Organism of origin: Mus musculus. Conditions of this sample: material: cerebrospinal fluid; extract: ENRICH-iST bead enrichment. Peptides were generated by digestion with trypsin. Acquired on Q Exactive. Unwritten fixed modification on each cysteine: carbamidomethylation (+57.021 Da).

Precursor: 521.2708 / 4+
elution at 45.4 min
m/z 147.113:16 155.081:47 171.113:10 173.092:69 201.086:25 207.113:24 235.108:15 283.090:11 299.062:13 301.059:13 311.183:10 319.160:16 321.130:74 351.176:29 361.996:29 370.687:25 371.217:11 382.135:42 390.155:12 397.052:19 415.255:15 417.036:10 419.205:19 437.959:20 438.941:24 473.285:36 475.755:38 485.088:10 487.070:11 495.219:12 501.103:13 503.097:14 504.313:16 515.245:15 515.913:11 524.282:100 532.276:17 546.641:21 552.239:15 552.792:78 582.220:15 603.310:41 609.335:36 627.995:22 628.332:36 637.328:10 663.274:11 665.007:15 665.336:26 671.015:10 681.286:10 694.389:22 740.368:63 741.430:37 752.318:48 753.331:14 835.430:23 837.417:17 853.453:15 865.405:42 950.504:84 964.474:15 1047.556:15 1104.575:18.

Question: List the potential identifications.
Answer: AEDEHLGILGPPIHANVGDK - confident, 99%

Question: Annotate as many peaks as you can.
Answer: y1 (147.11), internal GP (155.08), internal LG (171.11), a2 (173.09), b2 (201.09), y3 (319.16), y7 2+ (370.69), internal DEH (382.14), y9 2+ (475.76), internal DEHL (495.22), y5-NH3 (515.25), y10 2+ (524.28), y5 (532.28), y16 3+ (546.64), y11 2+ (552.79), b5 (582.22), y6 (603.31), y12 2+ (609.34), y18 3+ (628.00), y18 3+ M+1 (628.33), y19 3+ (671.02), y14 2+ (694.39), y7 (740.37), b7 (752.32), y8 (853.45), b8 (865.41), y9 (950.50), y10 (1047.56), y11 (1104.58)

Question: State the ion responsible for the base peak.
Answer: The ion y10 2+ accounts for m/z 524.282: the last 10 residues (PPIHANVGDK), charge 2+.

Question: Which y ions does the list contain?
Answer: y1, y3, y5, y6, y7, y8, y9, y10, y11, y12, y14, y16, y18 and y19.